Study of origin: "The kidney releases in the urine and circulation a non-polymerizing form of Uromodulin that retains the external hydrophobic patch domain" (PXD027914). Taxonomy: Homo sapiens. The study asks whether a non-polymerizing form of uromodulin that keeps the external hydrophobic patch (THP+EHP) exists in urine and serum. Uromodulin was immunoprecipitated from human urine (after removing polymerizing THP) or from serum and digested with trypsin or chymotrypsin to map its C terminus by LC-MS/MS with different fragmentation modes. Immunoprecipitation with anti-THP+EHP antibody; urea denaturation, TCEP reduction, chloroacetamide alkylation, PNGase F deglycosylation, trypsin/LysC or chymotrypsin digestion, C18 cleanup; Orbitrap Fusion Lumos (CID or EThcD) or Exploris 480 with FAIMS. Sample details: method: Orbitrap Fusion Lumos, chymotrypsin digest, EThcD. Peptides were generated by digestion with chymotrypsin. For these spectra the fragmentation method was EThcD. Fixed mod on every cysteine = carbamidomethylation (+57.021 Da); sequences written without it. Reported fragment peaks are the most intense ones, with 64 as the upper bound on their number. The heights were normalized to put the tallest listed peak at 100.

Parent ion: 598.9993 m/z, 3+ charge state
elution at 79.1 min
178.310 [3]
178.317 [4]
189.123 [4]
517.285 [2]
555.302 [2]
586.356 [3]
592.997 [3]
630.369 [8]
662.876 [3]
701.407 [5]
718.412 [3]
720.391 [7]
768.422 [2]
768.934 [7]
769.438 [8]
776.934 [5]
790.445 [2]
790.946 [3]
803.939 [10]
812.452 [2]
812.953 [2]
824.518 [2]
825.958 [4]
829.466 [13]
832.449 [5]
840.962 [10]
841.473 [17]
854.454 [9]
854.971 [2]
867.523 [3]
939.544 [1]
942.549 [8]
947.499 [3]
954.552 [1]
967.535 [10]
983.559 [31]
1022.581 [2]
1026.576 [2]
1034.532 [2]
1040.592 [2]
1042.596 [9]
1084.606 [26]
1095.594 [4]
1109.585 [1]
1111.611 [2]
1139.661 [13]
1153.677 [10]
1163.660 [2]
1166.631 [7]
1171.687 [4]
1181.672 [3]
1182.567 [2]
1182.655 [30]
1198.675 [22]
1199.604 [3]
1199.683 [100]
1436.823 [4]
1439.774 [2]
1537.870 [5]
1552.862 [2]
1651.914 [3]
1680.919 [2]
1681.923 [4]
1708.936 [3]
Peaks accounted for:
ion	m/z
y9	983.559
y11	1182.655
c8	829.466
b15^2+	803.939
c16^2+	840.962
z9	967.535
z8	854.454
c6	630.369
z14^2+ iso1	769.438
c9	942.549
c13^2+	720.391
z11	1166.631
z14^2+	768.934
b16^2+	832.449
c7	701.407
z14+H	1537.870
z15^2+	825.958
z10	1095.594
y2	189.123
z13+H	1436.823
z15+H	1651.914
z13^2+	718.412
z16+H	1708.936
c12^2+	662.876
precursor-H2O^3+	592.997
c13	1439.774
c5	517.285
b14^2+	768.422
c16	1680.919
y10	1111.611
Candidate: AGNTRIAQLRPEDLAGL (0.99)
Chemical formula: C76H131N25O25
Calculated mass: 1793.9748 Da
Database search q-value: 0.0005
Taxon: Homo sapiens
Precursor neutral mass: 1793.976 Da